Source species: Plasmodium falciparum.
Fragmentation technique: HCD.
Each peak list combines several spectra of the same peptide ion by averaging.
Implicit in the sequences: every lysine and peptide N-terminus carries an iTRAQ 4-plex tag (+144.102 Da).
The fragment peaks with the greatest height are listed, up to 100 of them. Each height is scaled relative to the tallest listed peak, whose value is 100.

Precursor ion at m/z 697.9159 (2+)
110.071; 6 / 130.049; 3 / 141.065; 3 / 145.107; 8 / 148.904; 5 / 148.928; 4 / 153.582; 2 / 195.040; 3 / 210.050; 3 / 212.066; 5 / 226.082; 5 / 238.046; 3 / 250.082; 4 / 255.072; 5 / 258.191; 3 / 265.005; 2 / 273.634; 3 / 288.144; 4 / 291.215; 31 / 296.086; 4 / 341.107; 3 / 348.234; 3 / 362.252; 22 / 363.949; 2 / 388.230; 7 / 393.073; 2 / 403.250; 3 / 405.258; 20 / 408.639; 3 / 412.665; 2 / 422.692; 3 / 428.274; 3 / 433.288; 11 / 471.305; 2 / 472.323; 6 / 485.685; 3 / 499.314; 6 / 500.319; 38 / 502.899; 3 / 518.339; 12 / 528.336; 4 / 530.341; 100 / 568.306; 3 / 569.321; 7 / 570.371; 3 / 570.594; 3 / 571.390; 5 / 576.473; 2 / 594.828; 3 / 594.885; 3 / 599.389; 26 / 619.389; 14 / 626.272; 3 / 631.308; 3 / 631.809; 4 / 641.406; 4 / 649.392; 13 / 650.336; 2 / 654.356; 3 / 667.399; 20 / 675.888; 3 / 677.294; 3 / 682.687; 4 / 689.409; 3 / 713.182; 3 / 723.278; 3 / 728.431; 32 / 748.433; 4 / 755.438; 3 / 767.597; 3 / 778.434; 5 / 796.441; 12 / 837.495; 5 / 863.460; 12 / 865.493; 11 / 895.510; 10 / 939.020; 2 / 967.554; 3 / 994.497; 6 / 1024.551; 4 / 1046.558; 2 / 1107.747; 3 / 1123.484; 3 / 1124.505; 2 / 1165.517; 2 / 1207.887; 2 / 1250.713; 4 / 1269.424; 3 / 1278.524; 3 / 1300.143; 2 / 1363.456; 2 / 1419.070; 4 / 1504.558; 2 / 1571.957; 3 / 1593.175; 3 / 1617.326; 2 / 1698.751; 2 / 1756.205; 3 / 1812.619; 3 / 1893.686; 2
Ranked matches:
  LLEVEHPAAK [99%]
Molecular formula: C58[13C]6H107N15[15N]2O17; Calculated monoisotopic mass: 1393.8173 Da; Explained intensity: 54%; Residues the ladder does not order: none
Peaks accounted for:
y_4	530.341
b_3	500.319
b_5	728.431
y_1	291.215
b_4	599.389
y_2	362.252
y_5	667.399
y_6	796.441
b_6	865.493
y_3	433.288
y_7	895.510
whole tag	145.107
y_9^2	569.321
H immonium	110.071
a_3	472.323
y_6-18	778.434
a_6	837.495
a_4	571.390
y_8	1024.551
b_1	258.191